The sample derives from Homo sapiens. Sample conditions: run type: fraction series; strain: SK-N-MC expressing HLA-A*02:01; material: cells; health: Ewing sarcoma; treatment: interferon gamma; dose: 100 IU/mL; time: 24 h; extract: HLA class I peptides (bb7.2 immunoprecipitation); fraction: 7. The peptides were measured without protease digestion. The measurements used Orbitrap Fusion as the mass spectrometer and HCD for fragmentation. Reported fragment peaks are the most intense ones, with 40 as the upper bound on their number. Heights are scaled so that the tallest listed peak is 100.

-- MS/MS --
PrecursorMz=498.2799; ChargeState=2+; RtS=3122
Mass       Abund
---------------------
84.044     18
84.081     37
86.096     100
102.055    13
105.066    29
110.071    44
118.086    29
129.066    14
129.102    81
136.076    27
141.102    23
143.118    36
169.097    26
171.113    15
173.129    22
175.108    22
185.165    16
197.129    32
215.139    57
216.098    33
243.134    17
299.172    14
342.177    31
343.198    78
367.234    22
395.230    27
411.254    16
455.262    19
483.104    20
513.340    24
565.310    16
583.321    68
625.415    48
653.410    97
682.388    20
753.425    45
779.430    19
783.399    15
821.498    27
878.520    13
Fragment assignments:
118.086 y(1) +V
342.177 y(3) +HS
455.262 y(4) +I
583.321 y(5) +Q
682.388 y(6) +V
753.425 y(7) +A
243.134 b(2) +EI
565.310 y(5)-H2O
395.230 b(4)-H2O
102.055 a(1)
215.139 a(2)
299.172 int(AVQ)
84.044 Imm-E-H2O
86.096 Imm-L/I
110.071 Imm-H
Assignment: EIAVQIHSV, high
Calculated monoisotopic mass: 994.5447 Da
Explained intensity: 40%
Backbone bonds with an ion: 6 of 8
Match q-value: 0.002
Observed mass: 994.545 Da